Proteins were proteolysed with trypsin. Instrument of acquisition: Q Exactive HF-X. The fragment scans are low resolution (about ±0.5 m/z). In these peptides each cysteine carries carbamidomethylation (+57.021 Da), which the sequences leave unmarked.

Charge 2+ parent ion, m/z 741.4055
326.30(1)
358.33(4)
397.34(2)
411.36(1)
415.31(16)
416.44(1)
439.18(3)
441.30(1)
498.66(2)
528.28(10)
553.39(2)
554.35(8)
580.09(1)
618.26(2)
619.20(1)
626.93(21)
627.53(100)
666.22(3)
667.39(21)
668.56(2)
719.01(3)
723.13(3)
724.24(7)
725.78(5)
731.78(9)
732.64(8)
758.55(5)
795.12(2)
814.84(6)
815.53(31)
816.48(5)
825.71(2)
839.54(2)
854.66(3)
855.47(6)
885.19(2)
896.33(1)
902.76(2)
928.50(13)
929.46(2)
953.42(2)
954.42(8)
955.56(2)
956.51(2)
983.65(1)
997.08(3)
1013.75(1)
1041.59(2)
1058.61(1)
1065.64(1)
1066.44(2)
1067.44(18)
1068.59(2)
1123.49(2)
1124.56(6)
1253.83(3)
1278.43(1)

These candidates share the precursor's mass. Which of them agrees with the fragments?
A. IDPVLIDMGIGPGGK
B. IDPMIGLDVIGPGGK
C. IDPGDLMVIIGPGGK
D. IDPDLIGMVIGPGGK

D: IDPDLIGMVIGPGGK. b and y ions with a match: 11 for A, 11 for B, 11 for C and 19 for D.

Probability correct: 0.99
Ions assigned: 358.33 is y4 | 415.31 is y5 | 416.44 is y5 13C | 528.28 is y6 | 554.35 is b5 | 627.53 is y7 | 667.39 is b6 | 668.56 is b6 13C | 724.24 is b7 | 758.55 is y8 | 815.53 is y9 | 816.48 is y9 13C | 855.47 is b8 | 928.50 is y10 | 929.46 is y10 13C | 954.42 is b9 | 955.56 is b9 13C | 1041.59 is y11 | 1067.44 is b10 | 1068.59 is b10 13C | 1124.56 is b11 | 1253.83 is y13